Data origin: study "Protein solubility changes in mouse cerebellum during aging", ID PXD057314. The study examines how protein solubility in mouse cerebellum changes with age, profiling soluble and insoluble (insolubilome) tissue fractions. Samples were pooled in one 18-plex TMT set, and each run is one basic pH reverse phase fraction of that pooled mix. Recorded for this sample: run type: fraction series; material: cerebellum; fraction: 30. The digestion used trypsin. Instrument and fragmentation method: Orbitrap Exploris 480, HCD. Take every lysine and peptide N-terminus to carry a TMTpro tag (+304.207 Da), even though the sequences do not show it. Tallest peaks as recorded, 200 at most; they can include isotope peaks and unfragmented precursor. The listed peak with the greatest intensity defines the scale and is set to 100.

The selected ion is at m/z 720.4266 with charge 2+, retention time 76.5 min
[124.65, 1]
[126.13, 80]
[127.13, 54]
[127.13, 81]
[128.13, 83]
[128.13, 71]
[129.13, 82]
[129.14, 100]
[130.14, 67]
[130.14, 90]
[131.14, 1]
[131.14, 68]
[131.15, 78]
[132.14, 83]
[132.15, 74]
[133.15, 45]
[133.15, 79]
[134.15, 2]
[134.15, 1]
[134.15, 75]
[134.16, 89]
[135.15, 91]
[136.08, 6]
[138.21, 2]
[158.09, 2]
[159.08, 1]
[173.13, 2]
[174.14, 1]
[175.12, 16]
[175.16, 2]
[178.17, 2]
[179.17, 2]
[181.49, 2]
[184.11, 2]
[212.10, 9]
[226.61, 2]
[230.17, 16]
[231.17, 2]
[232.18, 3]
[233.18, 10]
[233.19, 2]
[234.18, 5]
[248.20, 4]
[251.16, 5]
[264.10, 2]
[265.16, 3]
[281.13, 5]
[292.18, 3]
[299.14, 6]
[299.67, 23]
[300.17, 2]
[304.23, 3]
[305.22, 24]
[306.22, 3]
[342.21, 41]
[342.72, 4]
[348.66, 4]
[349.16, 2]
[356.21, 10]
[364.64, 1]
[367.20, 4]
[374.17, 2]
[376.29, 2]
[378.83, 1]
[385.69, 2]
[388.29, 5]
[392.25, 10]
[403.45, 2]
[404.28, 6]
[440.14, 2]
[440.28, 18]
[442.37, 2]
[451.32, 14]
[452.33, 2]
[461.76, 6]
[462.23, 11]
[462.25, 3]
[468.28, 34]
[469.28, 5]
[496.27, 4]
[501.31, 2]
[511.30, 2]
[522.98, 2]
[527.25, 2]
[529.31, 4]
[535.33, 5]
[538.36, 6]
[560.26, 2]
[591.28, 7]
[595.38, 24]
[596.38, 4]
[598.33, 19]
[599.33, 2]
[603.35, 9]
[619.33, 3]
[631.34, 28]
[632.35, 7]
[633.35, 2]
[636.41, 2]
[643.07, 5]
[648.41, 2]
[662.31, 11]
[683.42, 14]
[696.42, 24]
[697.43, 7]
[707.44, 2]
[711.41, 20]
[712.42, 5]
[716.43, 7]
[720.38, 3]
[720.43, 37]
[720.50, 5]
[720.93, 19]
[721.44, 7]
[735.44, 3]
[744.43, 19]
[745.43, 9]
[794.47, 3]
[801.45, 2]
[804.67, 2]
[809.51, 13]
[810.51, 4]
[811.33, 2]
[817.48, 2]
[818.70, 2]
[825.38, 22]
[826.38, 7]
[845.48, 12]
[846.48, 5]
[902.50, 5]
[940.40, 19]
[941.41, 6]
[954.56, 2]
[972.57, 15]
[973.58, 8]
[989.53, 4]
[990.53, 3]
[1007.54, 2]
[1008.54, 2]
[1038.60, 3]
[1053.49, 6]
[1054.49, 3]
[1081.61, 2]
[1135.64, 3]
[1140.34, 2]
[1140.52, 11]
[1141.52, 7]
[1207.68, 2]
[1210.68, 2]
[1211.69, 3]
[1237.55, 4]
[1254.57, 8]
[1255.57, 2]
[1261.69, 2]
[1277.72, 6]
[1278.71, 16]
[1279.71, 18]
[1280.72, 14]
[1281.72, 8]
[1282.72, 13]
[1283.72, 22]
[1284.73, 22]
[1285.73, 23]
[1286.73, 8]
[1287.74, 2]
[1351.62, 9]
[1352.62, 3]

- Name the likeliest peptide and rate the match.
  1) YYLTGSK 99%

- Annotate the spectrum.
  451.32,y1
538.36,y2
595.38,y3
696.42,y4
809.51,y5
972.57,y6
468.28,b1
631.34,b2
744.43,b3
845.48,b4
902.50,b5
989.53,b6
954.56,y6-H2O
440.28,a1
603.35,a2
716.43,a3
817.48,a4
720.43,precursor 2+
136.08,imm(Y)
305.22,cleaved tag
126.13,reporter
127.13,reporter
127.13,reporter
128.13,reporter
128.13,reporter
129.13,reporter
129.14,reporter
130.14,reporter
130.14,reporter
131.14,reporter
131.14,reporter
131.15,reporter
132.14,reporter
132.15,reporter
133.15,reporter
133.15,reporter
134.15,reporter
134.15,reporter
134.15,reporter
134.16,reporter
135.15,reporter
306.22,cleaved tag isotope
452.33,y1 isotope
469.28,b1 isotope
596.38,y3 isotope
632.35,b2 isotope
633.35,b2 2nd isotope
697.43,y4 isotope
720.93,precursor 2+ isotope
745.43,b3 isotope
810.51,y5 isotope
846.48,b4 isotope
973.58,y6 isotope
990.53,b6 isotope

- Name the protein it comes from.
  Cadherin 19, type 2 (Cdh19, E9Q3A7), residues 404 to 410.

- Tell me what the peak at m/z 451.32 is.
  At m/z 451.32 the ion is y1, which denotes the last residue (K), charge 1+.

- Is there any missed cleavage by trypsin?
  None were missed.

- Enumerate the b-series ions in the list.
  b1, b2, b3, b4, b5 and b6.